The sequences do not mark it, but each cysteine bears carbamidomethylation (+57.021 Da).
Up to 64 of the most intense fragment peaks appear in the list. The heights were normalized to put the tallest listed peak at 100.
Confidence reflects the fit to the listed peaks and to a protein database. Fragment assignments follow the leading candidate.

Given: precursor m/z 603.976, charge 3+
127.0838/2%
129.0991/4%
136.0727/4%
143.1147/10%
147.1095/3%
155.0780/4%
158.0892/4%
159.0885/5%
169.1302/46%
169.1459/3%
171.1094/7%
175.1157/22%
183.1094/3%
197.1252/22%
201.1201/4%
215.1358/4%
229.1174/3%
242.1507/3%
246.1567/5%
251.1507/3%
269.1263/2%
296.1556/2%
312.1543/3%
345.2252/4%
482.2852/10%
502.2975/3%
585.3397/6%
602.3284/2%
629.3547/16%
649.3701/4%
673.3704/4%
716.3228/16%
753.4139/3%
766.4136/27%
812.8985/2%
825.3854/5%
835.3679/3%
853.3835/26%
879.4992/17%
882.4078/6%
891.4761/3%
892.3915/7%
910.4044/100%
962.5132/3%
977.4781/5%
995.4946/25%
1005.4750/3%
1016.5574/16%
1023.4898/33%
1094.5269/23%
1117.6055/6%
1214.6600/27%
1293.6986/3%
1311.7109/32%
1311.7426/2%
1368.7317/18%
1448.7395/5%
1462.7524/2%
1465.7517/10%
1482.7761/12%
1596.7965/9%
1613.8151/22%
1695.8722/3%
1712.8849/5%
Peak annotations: [(1311.7109, "y11"), (766.4136, "y6"), (1214.6600, "y10"), (1613.8151, "y14"), (1368.7317, "y12"), (879.4992, "y7"), (1016.5574, "y8"), (629.3547, "y5"), (1482.7761, "y13"), (1465.7517, "y13-NH3"), (482.2852, "y4"), (1596.7965, "y14-NH3"), (1117.6055, "y9"), (1712.8849, "y15"), (246.1567, "y2"), (345.2252, "y3"), (1293.6986, "y11-H2O"), (251.1507, "HL internal"), (1695.8722, "y15-NH3"), (269.1263, "NGP internal")]
First choice: PVMNGPPTHLHFHVAR (strong)
Mods: none | Formula: C82H124N26O19S | Explained intensity: 35% | Bond coverage: 14 of 15 | Protein's organism: Streptomyces rimosus | Specificity: one end was not made by the enzyme | Stretches of unproven order: A15-R16

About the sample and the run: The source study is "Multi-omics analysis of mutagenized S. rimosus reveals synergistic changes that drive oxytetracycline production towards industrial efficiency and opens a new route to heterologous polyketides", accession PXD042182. Sampled organism(s): Streptomyces rimosus subsp. rimosus. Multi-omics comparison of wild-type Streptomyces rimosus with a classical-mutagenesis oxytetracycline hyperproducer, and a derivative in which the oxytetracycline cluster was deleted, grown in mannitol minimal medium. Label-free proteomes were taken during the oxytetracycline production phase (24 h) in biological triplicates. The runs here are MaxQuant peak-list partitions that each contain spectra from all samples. Sample conditions: material: cells. Proteins were subjected to digestion with trypsin. MS instrument: Q Exactive HF. Peaks come from MaxQuant's processed lists, in which most multiply charged fragments are given as 1+.